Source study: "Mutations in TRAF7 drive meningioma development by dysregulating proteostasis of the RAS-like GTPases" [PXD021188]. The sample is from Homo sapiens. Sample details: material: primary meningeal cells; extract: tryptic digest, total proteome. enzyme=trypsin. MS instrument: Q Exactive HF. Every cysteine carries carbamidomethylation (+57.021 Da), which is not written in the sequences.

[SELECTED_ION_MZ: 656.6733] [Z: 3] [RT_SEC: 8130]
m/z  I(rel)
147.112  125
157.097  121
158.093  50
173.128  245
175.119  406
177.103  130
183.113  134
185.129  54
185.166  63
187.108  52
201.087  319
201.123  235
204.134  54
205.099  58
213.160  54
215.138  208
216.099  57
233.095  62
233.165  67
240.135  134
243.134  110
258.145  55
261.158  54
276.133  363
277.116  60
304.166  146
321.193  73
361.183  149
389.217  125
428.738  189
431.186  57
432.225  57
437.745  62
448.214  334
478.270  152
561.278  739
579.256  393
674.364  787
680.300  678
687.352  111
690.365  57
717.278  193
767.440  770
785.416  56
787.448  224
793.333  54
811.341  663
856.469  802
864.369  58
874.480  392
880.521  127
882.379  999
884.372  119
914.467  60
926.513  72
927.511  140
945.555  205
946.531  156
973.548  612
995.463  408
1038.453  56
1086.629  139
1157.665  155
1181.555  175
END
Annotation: y1 at 175.119 | y2 at 304.166 | y3 at 361.183 | y4 at 448.214 | y5 at 579.256 | y6 at 680.300 | y7 at 811.341 | y8 at 882.379 | y9 at 995.463 | y11 at 1181.555 | b5 at 561.278 | b6 at 674.364 | b7 at 787.448 | b8 at 874.480 | b8(2+) at 437.745 | b9 at 973.548 | b10 at 1086.629 | b11 at 1157.665 | y1-17 at 158.093 | y4-17 at 431.186 | y4-17(2+) at 216.099 | y7-18 at 793.333 | y8-18 at 864.369 | b8-18 at 856.469 | b8-18(2+) at 428.738 | b9-18(2+) at 478.270 | a9 at 945.555 | internal-IS-28 at 173.128 | internal-IS-18 at 183.113 | internal-LA at 185.129 | internal-VL-28 at 185.166 | internal-SV at 187.108 | internal-IS at 201.123 | internal-MT-28 at 205.099 | internal-VL at 213.160 | internal-MT at 233.095
Matches:
  RFAADIISVLAMTMSGER | 99%
Mods: none | Chemical formula: C84H142N24O26S2 | Monoisotopic mass: 1966.9969 Da | Intensity explained: 72% | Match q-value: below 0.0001 | Protein's organism: Homo sapiens | Residues the ladder does not order: R1-D5